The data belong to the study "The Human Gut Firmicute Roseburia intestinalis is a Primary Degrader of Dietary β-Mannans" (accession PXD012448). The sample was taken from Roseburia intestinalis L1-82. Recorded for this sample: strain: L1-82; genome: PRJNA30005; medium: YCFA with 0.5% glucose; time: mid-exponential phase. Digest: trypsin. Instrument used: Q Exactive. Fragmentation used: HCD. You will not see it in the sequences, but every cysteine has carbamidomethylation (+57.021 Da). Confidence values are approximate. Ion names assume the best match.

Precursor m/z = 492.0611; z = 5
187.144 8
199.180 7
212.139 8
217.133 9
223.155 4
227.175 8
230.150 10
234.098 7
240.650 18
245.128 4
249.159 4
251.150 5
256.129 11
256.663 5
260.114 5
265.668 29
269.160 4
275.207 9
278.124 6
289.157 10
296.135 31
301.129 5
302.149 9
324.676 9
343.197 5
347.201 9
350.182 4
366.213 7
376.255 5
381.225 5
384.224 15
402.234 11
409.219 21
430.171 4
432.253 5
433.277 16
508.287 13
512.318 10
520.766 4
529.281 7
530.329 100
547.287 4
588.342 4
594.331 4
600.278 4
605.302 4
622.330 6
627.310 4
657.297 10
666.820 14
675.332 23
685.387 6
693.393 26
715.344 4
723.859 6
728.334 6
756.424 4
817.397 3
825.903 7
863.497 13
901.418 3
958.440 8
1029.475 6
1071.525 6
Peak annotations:
- int. TK-H2O, 212.139
- int. PF-CO, 217.133
- int. HL-CO, 223.155
- int. TK, 230.150
- int. PF, 245.128
- int. HL, 251.150
- int. PGT, 256.129
- y5-H2O++, 256.663
- y5++, 265.668
- y2+, 275.207
- b3-H2O+, 278.124
- b3+, 296.135
- int. HY, 301.129
- int. PFG, 302.149
- y6++, 347.201
- y3+, 376.255
- a4+, 381.225
- int. PGTK, 384.224
- b4+, 409.219
- int. HYE, 430.171
- y8++, 432.253
- y4+, 433.277
- b5+, 508.287
- y5-H2O+, 512.318
- b11-NH3++, 520.766
- b11++, 529.281
- y5+, 530.329
- a6+, 594.331
- b6-NH3+, 605.302
- b6+, 622.330
- b13-NH3++, 666.820
- b13++, 675.332
- y6+, 693.393
- b14-NH3++, 715.344
- b14++, 723.859
- b16-NH3++, 817.397
- b16++, 825.903
- y8+, 863.497
Rank 1: GTHLVNAGGIHYEPFGIYPGTKK [99%]
Modified residues: none | Calculated monoisotopic mass: 2455.2648 Da | Intensity explained: 73% | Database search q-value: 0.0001 | Protein: Methionine-binding lipoprotein MetQ (metQ, C7G9Q7) | Organism: Roseburia intestinalis | Residues whose order the peaks leave open: G1-H3, A7-H11, Y12-E13